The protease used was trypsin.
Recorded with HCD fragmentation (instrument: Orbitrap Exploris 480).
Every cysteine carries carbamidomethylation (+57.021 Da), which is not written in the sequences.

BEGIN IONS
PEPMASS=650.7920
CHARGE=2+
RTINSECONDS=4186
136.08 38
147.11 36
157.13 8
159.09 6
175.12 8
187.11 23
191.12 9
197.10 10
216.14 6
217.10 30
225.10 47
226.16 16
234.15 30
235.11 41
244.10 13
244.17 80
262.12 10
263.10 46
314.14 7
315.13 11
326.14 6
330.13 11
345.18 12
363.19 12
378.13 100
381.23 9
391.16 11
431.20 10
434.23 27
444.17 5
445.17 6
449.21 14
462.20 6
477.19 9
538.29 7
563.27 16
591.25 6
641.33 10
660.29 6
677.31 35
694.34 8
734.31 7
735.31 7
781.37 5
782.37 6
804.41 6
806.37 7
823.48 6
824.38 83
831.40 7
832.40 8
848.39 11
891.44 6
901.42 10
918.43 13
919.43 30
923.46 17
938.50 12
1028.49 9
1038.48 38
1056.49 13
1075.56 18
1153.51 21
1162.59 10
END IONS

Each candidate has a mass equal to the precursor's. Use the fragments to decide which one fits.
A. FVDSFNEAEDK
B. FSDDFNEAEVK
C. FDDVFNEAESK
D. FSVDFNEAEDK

C
Ion matches (b and y): 3 for A, 4 for B, 12 for C and 4 for D.

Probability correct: 99%
Peak identities:
b3 378.13
y7 824.38
b2 263.10
a2 235.11
y9 1038.48
y1 147.11
y6 677.31
y2 234.15
y4 434.23
y10 1153.51
y8 923.46
y5 563.27
NE internal 244.10
y3 363.19
y3-H2O 345.18
DDV internal 330.13
FNE internal 391.16
NEA internal 315.13
FN internal 262.12
y7-H2O 806.37
FNEA internal 462.20
y6-NH3 660.29
y2-H2O 216.14
NEAE internal 444.17